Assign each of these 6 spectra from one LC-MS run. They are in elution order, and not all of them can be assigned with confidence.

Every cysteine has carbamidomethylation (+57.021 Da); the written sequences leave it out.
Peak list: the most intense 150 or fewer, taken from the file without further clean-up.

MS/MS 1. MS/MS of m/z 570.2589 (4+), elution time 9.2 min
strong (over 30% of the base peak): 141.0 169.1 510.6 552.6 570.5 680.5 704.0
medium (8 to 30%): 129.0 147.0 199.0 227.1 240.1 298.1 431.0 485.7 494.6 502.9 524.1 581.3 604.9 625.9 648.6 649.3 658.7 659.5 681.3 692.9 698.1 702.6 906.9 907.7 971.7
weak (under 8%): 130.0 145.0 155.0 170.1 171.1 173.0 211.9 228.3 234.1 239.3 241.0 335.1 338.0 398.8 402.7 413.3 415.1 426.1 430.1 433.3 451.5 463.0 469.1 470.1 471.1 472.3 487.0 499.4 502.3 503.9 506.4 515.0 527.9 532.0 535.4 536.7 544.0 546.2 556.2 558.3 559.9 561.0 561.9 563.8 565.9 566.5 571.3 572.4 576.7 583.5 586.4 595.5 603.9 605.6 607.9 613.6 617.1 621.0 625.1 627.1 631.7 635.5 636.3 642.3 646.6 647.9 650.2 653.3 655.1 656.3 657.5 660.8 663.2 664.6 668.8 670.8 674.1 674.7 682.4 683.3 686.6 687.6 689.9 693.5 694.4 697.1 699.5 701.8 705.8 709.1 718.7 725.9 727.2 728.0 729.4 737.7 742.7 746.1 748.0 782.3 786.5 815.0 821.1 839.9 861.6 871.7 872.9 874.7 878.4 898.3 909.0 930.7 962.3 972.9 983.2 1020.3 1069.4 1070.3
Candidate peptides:
1. APAPEAGDGKAEN(+0.98)GSGEKM(+15.99)ETSK (fairly high)
Identified fragments: 129.0 is y1-H2O; 141.0 is a2; 147.0 is y1; 169.1 is b2; 240.1 is b3; 335.1 is y3; 524.1 is y15+++; 581.3 is y17+++; 680.5 is y20+++; 692.9 is y13++; 704.0 is y21+++; 906.9 is y18++; 971.7 is y19++; 1069.4 is y10

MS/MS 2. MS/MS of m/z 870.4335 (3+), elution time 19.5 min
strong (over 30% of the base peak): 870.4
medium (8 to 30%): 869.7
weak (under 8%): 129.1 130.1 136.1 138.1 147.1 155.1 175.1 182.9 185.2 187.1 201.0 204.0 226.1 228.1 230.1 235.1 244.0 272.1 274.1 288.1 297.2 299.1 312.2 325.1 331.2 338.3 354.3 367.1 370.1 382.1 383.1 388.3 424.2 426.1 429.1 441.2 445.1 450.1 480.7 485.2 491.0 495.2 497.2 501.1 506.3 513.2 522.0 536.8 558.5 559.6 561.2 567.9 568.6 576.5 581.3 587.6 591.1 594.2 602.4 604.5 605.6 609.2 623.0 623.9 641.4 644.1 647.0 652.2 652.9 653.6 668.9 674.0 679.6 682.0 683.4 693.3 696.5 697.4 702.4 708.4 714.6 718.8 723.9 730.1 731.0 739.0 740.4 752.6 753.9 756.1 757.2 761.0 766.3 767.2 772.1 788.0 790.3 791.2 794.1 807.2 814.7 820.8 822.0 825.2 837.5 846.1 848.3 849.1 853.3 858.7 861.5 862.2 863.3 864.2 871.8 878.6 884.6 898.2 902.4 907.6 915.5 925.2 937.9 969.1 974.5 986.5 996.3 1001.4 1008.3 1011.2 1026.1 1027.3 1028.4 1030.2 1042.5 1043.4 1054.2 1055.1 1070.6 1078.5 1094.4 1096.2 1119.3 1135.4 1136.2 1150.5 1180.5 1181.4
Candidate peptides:
1. HNN(+0.98)GGLLVTAATPGVAPNSAPGDANHR (medium)
2. HN(+0.98)NGGLLVTAATPGVAPNSAPGDANHR (very low)
The peaks do not settle the modification site.
Identified fragments for the leading candidate: 175.1 is y1; 235.1 is b2-NH3; 312.2 is y2; 354.3 is b7++; 367.1 is b3; 424.2 is b4; 426.1 is y3; 497.2 is y4; 594.2 is b6; 652.9 is b14++; 682.0 is y14++; 702.4 is b15++; 766.3 is y7; 767.2 is y7 iso1; 837.5 is y8; 902.4 is y19++; 1135.4 is y11; 1136.2 is y11 iso1; 1150.5 is b12

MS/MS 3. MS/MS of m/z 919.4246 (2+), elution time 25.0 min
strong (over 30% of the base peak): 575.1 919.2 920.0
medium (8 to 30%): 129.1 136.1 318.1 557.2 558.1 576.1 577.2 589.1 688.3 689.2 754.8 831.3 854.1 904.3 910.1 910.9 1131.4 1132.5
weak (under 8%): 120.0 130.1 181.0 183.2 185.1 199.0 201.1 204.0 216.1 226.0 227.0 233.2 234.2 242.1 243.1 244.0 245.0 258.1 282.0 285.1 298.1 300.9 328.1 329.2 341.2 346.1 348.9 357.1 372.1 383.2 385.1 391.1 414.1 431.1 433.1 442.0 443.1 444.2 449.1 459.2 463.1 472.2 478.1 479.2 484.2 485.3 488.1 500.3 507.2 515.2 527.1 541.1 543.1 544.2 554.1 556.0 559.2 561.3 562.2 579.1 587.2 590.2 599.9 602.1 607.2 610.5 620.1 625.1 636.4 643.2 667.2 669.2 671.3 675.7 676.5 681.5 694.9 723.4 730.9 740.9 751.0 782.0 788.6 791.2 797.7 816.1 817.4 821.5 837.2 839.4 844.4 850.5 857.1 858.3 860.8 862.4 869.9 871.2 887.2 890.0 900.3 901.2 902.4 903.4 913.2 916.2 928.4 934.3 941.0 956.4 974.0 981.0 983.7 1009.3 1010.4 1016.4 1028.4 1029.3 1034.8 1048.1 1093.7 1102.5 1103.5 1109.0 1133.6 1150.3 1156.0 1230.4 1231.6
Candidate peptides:
1. ESENFVDLSQIPCNGK at M+1 (high)
Identified fragments: 120.0 is imm F; 129.1 is y1-H2O; 199.0 is b2-H2O; 204.0 is y2; 318.1 is y3 or a3; 328.1 is b3-H2O; 346.1 is b3; 443.1 is b4-NH3; 478.1 is y4; 557.2 is y5-H2O; 575.1 is y5; 576.1 is y5 iso1; 589.1 is b5-H2O; 607.2 is b5; 671.3 is y6-NH3; 688.3 is y6; 903.4 is y8; 910.1 is prec-H2O++; 934.3 is b8; 1131.4 is y10 or b10-H2O

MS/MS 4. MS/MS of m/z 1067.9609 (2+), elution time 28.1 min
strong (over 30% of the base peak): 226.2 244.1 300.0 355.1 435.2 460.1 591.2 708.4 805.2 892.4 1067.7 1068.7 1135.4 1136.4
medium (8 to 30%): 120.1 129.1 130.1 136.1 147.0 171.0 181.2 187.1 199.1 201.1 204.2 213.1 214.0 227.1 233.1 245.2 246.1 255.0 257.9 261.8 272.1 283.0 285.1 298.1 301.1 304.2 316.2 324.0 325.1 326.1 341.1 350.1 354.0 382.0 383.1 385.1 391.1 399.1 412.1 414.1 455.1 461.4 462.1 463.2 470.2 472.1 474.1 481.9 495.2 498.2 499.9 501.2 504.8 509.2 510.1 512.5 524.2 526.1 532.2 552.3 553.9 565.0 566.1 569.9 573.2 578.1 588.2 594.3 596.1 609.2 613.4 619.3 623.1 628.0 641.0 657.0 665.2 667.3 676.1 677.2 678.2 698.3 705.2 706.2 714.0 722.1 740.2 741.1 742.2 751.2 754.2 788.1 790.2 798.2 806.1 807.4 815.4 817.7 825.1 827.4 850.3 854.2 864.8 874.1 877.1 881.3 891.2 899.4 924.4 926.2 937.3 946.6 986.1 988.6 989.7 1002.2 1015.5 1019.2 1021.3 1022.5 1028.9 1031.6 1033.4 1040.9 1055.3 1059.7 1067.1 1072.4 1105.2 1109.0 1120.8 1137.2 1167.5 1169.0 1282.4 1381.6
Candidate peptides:
1. IGEYCMVFNESVN(+0.98)MSEPK (fairly high)
Identified fragments: 120.1 is imm F; 136.1 is imm Y; 147.0 is y1; 171.0 is b2; 244.1 is y2; 272.1 is a3; 300.0 is b3; 355.1 is y3-H2O; 435.2 is a4; 460.1 is y4; 463.2 is b4; 591.2 is y5; 623.1 is b5; 706.2 is y6; 754.2 is b6; 805.2 is y7; 806.1 is y7 iso1; 892.4 is y8; 1021.3 is y9; 1135.4 is y10; 1282.4 is y11; 1381.6 is y12

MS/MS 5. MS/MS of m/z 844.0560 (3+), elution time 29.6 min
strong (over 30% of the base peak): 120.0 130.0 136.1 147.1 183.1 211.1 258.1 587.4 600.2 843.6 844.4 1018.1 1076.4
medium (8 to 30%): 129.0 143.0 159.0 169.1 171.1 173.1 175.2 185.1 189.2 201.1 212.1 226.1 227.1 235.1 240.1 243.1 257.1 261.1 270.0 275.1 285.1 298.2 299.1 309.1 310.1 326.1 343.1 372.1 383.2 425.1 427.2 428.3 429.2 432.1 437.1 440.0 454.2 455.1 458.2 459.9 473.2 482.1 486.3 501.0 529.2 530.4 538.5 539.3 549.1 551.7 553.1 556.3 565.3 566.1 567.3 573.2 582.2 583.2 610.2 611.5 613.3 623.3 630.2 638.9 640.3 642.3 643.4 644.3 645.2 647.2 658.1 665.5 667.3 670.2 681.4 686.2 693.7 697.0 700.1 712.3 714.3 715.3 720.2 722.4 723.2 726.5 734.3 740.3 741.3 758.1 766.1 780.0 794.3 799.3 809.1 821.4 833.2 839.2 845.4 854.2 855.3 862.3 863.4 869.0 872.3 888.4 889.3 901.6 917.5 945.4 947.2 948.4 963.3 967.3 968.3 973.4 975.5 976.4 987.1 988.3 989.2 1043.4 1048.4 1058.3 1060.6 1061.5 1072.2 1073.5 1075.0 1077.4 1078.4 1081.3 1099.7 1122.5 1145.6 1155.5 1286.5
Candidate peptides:
1. EAM(+15.99)AHPYFLPIVN(+0.98)GQMNPNNQQ (medium)
2. EAM(+15.99)AHPYFLPIVNGQMN(+0.98)PNNQQ (very low)
Identified fragments for the leading candidate: 120.0 is imm F; 129.0 is y1-H2O; 136.1 is imm Y; 147.1 is y1; 201.1 is b2; 275.1 is y2; 482.1 is b8++; 556.3 is b5; 587.4 is b10++; 600.2 is y5; 714.3 is y6; 945.4 is b8-H2O; 963.3 is b8; 973.4 is y8; 1076.4 is b9; 1077.4 is b9 iso1; 1286.5 is b11

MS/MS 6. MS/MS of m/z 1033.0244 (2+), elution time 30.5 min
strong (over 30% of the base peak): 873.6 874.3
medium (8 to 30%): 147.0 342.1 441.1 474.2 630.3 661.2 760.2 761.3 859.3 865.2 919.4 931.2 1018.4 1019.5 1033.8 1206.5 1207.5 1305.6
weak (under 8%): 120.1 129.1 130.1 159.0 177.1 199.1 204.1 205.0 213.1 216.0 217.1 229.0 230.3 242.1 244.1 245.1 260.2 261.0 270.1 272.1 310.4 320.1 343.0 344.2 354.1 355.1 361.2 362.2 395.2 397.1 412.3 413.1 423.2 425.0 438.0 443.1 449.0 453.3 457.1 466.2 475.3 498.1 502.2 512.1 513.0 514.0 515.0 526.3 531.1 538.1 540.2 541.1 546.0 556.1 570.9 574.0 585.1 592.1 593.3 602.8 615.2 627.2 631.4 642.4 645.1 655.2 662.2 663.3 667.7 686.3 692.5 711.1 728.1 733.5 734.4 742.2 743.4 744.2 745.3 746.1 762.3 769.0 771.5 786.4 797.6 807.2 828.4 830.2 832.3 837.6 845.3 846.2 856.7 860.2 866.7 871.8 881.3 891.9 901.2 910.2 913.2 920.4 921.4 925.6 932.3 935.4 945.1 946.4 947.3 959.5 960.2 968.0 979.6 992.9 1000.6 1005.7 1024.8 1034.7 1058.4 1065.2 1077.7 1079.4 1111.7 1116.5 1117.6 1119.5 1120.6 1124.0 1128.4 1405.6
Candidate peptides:
1. GFDPN(+0.98)EVVSTVSSDGVLTLK (fairly high)
Identified fragments: 147.0 is y1; 205.0 is b2; 242.1 is y2-H2O; 260.2 is y2; 320.1 is b3; 361.2 is y3; 474.2 is y4; 514.0 is b5-H2O; 630.3 is y6; 661.2 is b6; 662.2 is b6 iso1; 742.2 is b7-H2O; 745.3 is y7; 760.2 is b7; 832.3 is y8; 859.3 is b8; 860.2 is b8 iso1; 873.6 is y17++; 919.4 is y9; 920.4 is y9 iso1; 931.2 is y18++; 946.4 is b9; 1018.4 is y10; 1119.5 is y11; 1128.4 is b11-H2O; 1206.5 is y12; 1207.5 is y12 iso1; 1305.6 is y13

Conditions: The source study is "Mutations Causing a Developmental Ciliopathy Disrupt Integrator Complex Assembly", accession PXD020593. The study covers Drosophila melanogaster and Homo sapiens. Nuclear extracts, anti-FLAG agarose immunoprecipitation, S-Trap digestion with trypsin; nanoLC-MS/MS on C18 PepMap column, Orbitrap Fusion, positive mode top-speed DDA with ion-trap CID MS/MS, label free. Sample conditions: strain: S2. Digestion protease: trypsin. Mass spectrometer: Orbitrap Fusion. Expect fragment mass errors of up to 0.5 m/z.